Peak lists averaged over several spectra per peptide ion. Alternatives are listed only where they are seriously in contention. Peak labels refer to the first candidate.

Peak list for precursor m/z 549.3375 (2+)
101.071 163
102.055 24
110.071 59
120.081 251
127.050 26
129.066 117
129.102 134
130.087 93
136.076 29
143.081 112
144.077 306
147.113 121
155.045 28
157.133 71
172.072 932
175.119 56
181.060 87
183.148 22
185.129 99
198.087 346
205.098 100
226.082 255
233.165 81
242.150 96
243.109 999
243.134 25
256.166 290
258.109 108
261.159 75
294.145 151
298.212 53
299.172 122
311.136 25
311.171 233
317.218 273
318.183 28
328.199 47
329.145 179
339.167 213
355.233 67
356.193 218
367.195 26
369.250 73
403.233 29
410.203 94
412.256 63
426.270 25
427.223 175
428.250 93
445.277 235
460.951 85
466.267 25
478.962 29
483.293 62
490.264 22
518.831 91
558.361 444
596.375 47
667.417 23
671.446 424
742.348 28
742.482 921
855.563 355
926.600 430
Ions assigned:
147.113: y1 +K
317.218: y3 +GL
445.277: y4 +Q
558.361: y5 +L
671.446: y6 +I
742.482: y7 +A
855.563: y8 +L
926.600: y9 +A
172.072: b1 +(carb)-Q
243.109: b2 +A
356.193: b3 +L
129.102: y1-H2O
130.087: y1-NH3
428.250: y4-NH3
226.082: b2-NH3
339.167: b3-NH3
410.203: b4-NH3
144.077: a1
328.199: a3
157.133: AL-CO internal
185.129: AL internal
242.150: LQ internal
256.166: ALA internal
298.212: LAI internal
299.172: LQG internal
355.233: ILQ internal
369.250: ALAI internal
412.256: ILQG internal
426.270: AILQ internal
101.071: imm(Q)
Sequences that fit:
#1 (carb)-QALAILQGLK	0.99
Molecular formula: C49H88N14O14 | Calculated monoisotopic mass: 1096.6604 Da | Bond coverage: 8 of 9 | Protein match: Thiosulfate-binding protein (cysP, P16700) | Position in protein: 72-81 | Order not shown by the fragments: G8-L9

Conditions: The sample was obtained from Escherichia coli. For these spectra the fragmentation method was HCD.